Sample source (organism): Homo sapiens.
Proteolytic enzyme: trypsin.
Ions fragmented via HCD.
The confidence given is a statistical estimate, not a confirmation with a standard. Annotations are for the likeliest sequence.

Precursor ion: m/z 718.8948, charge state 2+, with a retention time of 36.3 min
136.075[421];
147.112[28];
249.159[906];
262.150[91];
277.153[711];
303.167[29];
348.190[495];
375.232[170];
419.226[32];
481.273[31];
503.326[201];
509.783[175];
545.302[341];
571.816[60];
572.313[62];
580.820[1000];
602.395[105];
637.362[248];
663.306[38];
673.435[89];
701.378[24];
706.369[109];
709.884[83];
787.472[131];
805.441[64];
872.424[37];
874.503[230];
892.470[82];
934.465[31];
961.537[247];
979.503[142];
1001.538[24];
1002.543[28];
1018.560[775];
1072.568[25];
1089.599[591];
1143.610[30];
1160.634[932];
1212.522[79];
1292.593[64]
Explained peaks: 136.075 [imm. Y] | 249.159 [a2] | 262.150 [y2] | 277.153 [b2] | 348.190 [b3] | 375.232 [y3] | 419.226 [b4] | 481.273 [y9^2] | 503.326 [y4] | 509.783 [y10^2] | 545.302 [y11^2] | 571.816 [y12-H2O^2] | 572.313 [y12-H2O^2 13C] | 580.820 [y12^2] | 602.395 [y5] | 637.362 [y13^2] | 673.435 [y6] | 709.884 [p-H2O^2] | 787.472 [y7] | 874.503 [y8] | 934.465 [b10] | 961.537 [y9] | 1001.538 [y10-NH3] | 1002.543 [y10-NH3 13C] | 1018.560 [y10] | 1072.568 [y11-NH3] | 1089.599 [y11] | 1143.610 [y12-NH3] | 1160.634 [y12]
ID: YLAAGSSNAVKLSR
Match probability: 99%
Elemental formula: C62H105N19O20
Calculated mass: 1435.7783 Da
Precursor error: -2.3 ppm
Organism: Homo sapiens
Precursor neutral mass: 1435.775 Da
Residues whose order the peaks leave open: S13-R14